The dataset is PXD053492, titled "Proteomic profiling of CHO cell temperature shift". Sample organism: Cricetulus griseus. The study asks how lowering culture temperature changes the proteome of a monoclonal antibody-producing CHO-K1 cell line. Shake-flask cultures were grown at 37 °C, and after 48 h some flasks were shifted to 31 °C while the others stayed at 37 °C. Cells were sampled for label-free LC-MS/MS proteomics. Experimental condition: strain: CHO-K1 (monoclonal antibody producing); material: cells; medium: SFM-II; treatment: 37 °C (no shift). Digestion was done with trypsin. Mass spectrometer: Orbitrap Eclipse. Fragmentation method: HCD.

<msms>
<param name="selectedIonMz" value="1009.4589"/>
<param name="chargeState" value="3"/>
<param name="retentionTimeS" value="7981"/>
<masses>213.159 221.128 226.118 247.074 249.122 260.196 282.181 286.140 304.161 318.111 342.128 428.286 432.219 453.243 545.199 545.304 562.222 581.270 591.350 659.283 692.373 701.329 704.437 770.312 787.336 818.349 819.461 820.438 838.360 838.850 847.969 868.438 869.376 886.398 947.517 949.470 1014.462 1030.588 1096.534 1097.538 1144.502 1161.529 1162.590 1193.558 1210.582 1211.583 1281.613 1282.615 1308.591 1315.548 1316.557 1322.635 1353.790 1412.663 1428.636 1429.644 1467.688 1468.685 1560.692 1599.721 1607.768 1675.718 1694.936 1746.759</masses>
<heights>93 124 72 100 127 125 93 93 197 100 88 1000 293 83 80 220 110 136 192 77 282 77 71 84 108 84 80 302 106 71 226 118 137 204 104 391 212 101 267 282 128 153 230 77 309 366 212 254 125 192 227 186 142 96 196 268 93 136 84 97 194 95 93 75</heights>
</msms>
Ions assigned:
mz,ion
304.161,y2
432.219,y3
545.304,y4
692.373,y5
820.438,y6
949.470,y7
1096.534,y8
1210.582,y9
1281.613,y10
1467.688,y12
249.122,b2
818.349,b7
1014.462,b9
1315.548,b12
1428.636,b13
1193.558,y9-NH3
562.222,b5-H2O
221.128,a2
286.140,int. DGI
318.111,int. MDA
1097.538,y8 iso1
1211.583,y9 iso1
1282.615,y10 iso1
1316.557,b12 iso1
1429.644,b13 iso1
1468.685,y12 iso1
Possible identities:
#1 FTLDCTHPVEDGIMDAANFEQFLQER (prob. 0.99)
Modified residues: none | Monoisotopic mass: 3025.3586 Da | Matched intensity: 50% | Protein: Large ribosomal subunit protein eL22 (Rpl22, A0A3L7IA10) | Position in protein: 21-46 | Protein's organism: Cricetulus griseus | Observed mass: 3025.355 Da